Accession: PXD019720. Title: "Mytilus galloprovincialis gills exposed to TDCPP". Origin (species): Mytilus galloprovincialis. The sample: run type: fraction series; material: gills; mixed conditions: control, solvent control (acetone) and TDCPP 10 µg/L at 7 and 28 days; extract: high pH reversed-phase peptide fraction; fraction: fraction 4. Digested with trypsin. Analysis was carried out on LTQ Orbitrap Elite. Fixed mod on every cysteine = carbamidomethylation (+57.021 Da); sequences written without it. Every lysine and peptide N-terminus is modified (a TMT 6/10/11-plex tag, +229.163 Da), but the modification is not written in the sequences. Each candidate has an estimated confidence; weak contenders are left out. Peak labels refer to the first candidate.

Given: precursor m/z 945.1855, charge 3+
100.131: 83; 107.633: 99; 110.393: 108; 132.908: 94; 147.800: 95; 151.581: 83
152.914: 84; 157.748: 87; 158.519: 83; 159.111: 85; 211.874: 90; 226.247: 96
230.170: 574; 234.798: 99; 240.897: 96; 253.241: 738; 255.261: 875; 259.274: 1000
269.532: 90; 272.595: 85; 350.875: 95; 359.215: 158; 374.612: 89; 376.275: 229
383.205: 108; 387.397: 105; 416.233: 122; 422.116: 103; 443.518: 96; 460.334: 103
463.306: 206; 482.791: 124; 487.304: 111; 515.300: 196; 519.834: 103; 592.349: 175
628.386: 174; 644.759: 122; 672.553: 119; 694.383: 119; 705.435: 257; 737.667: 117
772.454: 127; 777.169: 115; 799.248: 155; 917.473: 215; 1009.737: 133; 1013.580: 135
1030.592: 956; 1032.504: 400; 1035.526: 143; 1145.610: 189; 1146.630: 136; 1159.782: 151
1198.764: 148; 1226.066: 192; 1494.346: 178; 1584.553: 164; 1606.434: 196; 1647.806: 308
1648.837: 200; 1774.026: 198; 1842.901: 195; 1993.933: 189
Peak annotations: 376.275 (y1) | 463.306 (y2) | 592.349 (y3) | 705.435 (y4) | 1030.592 (y7) | 1145.610 (y8) | 359.215 (b1) | 416.233 (b2) | 515.300 (b3) | 628.386 (b4) | 917.473 (b7) | 1032.504 (b8) | 1013.580 (y7-17) | 487.304 (a3) | 772.454 (DWKL internal) | 230.170 (intact tag)
Peptide: EGVLSSDDWKLDPVELESK
Certainty: 99%
Other candidates: none close
Mods: only the fixed ones; Elemental formula: C118[13C]12H208N25[15N]3O41; Bonds covered: 12 of 18; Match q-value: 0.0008; Protein's organism: Mytilus galloprovincialis